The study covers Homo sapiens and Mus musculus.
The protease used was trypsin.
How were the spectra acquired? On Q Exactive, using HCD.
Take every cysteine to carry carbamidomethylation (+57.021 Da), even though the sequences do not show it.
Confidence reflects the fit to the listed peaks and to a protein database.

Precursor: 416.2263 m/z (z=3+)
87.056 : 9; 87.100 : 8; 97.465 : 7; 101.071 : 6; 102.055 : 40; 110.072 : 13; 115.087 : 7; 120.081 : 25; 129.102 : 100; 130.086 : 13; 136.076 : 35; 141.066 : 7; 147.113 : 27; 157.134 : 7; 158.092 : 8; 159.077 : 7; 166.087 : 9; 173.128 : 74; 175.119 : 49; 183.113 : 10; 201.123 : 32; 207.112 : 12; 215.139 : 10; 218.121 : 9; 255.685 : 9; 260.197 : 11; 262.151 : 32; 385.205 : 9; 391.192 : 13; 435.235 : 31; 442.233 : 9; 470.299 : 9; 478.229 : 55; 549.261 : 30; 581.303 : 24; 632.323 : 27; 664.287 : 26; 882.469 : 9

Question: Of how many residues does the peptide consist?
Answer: Its length is 11 residues.

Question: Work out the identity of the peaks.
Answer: imm E 102.055, y1-NH3 158.092, y1 175.119, y2 262.151, y3 391.192, b4 470.299, y4 478.229, y5 549.261, y6 664.287

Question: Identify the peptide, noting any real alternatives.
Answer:
1. LKEVLDASESR: 0.98